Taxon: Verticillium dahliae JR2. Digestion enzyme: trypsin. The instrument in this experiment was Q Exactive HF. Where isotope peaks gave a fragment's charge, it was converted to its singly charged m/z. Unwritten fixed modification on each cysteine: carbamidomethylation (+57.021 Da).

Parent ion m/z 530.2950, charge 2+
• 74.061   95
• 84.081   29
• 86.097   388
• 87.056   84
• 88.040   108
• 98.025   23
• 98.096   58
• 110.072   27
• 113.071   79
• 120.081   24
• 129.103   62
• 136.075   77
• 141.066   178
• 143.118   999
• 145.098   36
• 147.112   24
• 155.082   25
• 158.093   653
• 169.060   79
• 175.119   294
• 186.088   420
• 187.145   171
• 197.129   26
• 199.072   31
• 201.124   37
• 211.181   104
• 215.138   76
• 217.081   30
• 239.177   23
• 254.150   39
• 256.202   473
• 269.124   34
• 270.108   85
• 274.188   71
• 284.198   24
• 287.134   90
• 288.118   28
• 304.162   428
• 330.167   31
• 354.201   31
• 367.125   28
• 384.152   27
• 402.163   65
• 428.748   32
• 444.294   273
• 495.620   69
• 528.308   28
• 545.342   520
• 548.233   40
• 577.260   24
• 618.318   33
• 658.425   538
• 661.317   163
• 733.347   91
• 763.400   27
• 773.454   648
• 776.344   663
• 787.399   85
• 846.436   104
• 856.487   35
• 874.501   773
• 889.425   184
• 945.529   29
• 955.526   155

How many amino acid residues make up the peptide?
10 amino acid residues.

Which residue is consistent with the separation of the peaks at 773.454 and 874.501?
The residue matching the gap of 101.047 is threonine (T), residue mass 101.048.

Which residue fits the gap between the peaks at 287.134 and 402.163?
Difference 115.029, in line with aspartate (D) (residue mass 115.027).

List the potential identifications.
1) NATDLTGLVR	high

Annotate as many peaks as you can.
74.061 [imm T]; 86.097 [imm L/I]; 87.056 [a1]; 88.040 [imm D]; 158.093 [a2]; 169.060 [b2-NH3]; 175.119 [y1]; 186.088 [b2]; 187.145 [internal LT-CO]; 197.129 [internal LT-H2O]; 199.072 [internal TD-H2O]; 215.138 [internal LT]; 217.081 [internal TD]; 269.124 [b3-H2O]; 270.108 [b3-NH3]; 274.188 [y2]; 287.134 [b3]; 288.118 [internal ATD]; 330.167 [internal TDL]; 384.152 [b4-H2O]; 402.163 [b4]; 428.748 [y8-H2O 2+]; 444.294 [y4]; 545.342 [y5]; 658.425 [y6]; 773.454 [y7]; 856.487 [y8-H2O]; 874.501 [y8]